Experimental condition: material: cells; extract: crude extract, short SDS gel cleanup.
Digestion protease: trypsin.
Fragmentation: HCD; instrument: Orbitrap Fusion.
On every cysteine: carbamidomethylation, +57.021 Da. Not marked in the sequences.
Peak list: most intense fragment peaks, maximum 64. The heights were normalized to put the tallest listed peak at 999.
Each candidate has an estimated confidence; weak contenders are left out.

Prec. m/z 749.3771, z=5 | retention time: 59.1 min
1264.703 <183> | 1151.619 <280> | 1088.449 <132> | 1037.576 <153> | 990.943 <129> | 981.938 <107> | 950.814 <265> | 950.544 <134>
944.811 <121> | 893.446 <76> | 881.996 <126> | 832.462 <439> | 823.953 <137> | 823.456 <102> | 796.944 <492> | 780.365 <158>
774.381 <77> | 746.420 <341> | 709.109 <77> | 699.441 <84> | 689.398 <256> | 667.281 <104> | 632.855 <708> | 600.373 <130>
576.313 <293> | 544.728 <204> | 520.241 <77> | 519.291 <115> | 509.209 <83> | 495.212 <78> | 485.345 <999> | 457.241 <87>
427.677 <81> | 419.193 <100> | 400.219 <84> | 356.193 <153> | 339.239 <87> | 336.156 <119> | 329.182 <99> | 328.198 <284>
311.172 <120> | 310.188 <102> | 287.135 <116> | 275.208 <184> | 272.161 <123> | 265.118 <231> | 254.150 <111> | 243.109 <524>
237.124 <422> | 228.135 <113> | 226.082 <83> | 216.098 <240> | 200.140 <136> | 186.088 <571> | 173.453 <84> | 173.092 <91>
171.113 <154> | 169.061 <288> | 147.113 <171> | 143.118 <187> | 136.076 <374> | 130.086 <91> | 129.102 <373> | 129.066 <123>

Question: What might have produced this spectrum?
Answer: GQGITYATTPM[+15.9949]GADHTAGYAVATNILNSGGHVDPLKK, high, 99%

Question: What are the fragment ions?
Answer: y1+ 147.113 | y2+ 275.208 | y4+ 485.345 | y5+ 600.373 | y6+ 699.441 | y9+ 950.544 | y10+ 1037.576 | y10++ 519.291 | y11+ 1151.619 | y11++ 576.313 | y12+ 1264.703 | y12++ 632.855 | y13++ 689.398 | y14++ 746.420 | y15++ 796.944 | y16++ 832.462 | y17++ 881.996 | y28+++ 950.814 | b2+ 186.088 | b3+ 243.109 | b4+ 356.193 | b5+ 457.241 | b9+ 893.446 | b20++ 990.943 | y1-H2O+ 129.102 | y1-NH3+ 130.086 | y16-H2O++ 823.456 | y16-NH3++ 823.953 | b2-NH3+ 169.061 | b3-NH3+ 226.082 | b8-H2O+ 774.381 | b20-H2O++ 981.938 | a4+ 328.198 | int GA 129.066 | int GI-CO 143.118 | int GI 171.113 | int AT 173.092 | int NI-CO 200.140 | int TN 216.098 | int NI 228.135 | int TY-CO 237.124 | int GIT-H2O 254.150 | int TY 265.118 | int GIT 272.161 | int ATN 287.135 | int TNI-H2O 311.172 | int TNI 329.182 | int TYA 336.156 | int PLK 339.239 | int QGIT 400.219 | imm Y 136.076

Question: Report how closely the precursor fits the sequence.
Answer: Theory gives m/z 749.3757; the error is then +1.9 ppm.